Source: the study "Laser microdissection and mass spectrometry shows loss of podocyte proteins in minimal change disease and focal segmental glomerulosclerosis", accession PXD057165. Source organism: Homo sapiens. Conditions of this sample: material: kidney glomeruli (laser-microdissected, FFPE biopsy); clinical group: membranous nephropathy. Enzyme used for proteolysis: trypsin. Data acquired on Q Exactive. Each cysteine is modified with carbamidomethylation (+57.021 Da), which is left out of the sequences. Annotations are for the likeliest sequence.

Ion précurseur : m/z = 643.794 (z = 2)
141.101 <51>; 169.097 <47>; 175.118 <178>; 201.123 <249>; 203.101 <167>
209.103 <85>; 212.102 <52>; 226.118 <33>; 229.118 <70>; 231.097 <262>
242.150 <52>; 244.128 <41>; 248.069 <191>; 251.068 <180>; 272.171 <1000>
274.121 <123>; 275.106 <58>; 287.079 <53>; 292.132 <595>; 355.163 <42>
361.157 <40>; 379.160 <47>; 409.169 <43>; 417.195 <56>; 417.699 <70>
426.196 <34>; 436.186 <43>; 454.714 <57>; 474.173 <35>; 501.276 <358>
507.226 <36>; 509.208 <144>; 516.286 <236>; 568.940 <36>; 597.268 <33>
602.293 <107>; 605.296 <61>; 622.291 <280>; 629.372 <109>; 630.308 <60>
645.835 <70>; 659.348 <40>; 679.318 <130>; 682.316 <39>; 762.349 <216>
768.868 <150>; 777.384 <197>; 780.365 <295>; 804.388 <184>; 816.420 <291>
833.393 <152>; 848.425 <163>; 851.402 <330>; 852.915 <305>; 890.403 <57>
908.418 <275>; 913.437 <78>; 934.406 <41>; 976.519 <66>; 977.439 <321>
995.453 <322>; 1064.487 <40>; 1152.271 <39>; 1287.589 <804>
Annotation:
* 292.132 = y(2) +CL
* 379.160 = y(3) +S
* 436.186 = y(4) +G
* 507.226 = y(5) +A
* 209.103 = b(2) +AH
* 509.208 = b(5) +GQD
* 622.291 = b(6) +L
* 679.318 = b(7) +G
* 780.365 = b(8) +T
* 851.402 = b(9) +A
* 426.196 = b(9)²⁺
* 908.418 = b(10) +G
* 454.714 = b(10)²⁺
* 995.453 = b(11) +S
* 274.121 = y(2)-H2O
* 361.157 = y(3)-H2O
* 762.349 = b(8)-H2O
* 833.393 = b(9)-H2O
* 417.195 = b(9)-H2O²⁺
* 890.403 = b(10)-H2O
* 977.439 = b(11)-H2O
What it could be:
  AHGQDLGTAGSCL (99%)
Molecular formula: C51H83N17O20S
Calculated monoisotopic mass: 1285.5721 Da
Explained intensity: 36%
Backbone bonds with an ion: 8 of 12
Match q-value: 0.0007
Neutral mass: 1285.573 Da
Termini: one end was not made by the enzyme
Order not fixed by the main ion series: A1-H2, G3-D5, C12-L13